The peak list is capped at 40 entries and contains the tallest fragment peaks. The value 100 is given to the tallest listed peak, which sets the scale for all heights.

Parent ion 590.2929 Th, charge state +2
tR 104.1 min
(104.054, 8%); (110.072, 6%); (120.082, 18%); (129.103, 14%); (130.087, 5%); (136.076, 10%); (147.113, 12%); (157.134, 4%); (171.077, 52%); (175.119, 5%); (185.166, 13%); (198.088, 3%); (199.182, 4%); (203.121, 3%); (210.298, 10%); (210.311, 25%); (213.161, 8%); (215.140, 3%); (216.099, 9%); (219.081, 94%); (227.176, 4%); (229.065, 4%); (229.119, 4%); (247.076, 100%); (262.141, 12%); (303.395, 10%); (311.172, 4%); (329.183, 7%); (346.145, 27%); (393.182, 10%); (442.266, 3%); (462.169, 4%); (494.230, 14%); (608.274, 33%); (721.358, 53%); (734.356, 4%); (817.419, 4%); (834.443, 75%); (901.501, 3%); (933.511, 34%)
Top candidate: DMVLLNTMDK
ID confidence: 0.99
Could also be: none close
Elemental formula: C49H86N12O17S2
Theoretical neutral mass: 1178.5675 Da
Error: +3.1 ppm
Share of listed intensity explained: 78%
Backbone bonds with an ion: 8 of 9
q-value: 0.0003
Source protein: 2-oxoisovalerate dehydrogenase subunit alpha (Bckdha, Q9VHB8)
Order not fixed by the main ion series: D1-M2
Explained peaks: Imm-M at 104.054, y1-H2O at 129.103, y1-NH3 at 130.087, y1 at 147.113, VL-CO internal at 185.166, NT-H2O internal at 198.088, LL-CO internal at 199.182, VL internal at 213.161, NT internal at 216.099, a2 at 219.081, LL internal at 227.176, b2-H2O at 229.065, b2 at 247.076, y2 at 262.141, LNT-H2O internal at 311.172, LNT internal at 329.183, b3 at 346.145, y3 at 393.182, LLNT internal at 442.266, NTMD internal at 462.169, y4 at 494.230, y5 at 608.274, y6 at 721.358, y7-NH3 at 817.419, y7 at 834.443, y8 at 933.511

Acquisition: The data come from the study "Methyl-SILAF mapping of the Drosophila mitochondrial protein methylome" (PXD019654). Sampled organism(s): Drosophila melanogaster. For digestion, trypsin was used. Acquired with HCD fragmentation.